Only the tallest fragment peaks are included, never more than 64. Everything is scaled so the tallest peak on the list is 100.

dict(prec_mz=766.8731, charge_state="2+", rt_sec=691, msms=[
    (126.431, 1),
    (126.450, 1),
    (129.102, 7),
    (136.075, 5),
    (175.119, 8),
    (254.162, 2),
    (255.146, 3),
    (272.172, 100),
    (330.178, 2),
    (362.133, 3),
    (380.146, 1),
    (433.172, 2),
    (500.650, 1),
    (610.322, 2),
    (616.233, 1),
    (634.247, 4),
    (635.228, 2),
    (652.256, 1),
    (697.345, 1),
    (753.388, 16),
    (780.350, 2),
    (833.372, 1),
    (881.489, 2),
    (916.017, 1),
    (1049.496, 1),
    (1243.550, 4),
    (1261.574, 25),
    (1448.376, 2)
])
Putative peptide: ESYANSKPTAPDPR
Assignment confidence: probable
Alternative assignments: nothing close
Theoretical neutral mass: 1531.7267 Da
Backbone bonds with an ion: 6 of 13
Protein match: GIT Spa2 homology (SHD) domain-containing protein (SMACR_02846, A0A8S8ZPQ0)
Position in protein: 738-751
Precursor neutral mass: 1531.732 Da
Order not fixed by the main ion series: E1-Y3, A4-S6, P8-A10, P11-D12
Identified fragments: imm. Y at 136.075, y1 at 175.119, y2-H2O at 254.162, y2-NH3 at 255.146, y2 at 272.172, internal NSK at 330.178, b3-H2O at 362.133, b3 at 380.146, b4-H2O at 433.172, b6-H2O at 634.247, b6-NH3 at 635.228, b6 at 652.256, y7 at 753.388, b7 at 780.350, y8 at 881.489, b10 at 1049.496, b12-H2O at 1243.550, b12 at 1261.574

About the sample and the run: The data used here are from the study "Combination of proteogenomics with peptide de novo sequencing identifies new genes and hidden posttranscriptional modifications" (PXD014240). Sampled organism(s): Sordaria macrospora. Sample conditions: strain: R19027 (wild type); genotype: wild type; genome: PRJNA391581; material: mycelium; time: 7 days; medium: BMM liquid medium; method: trypsin digestion, pH 8. The protein sample was treated with trypsin for digestion.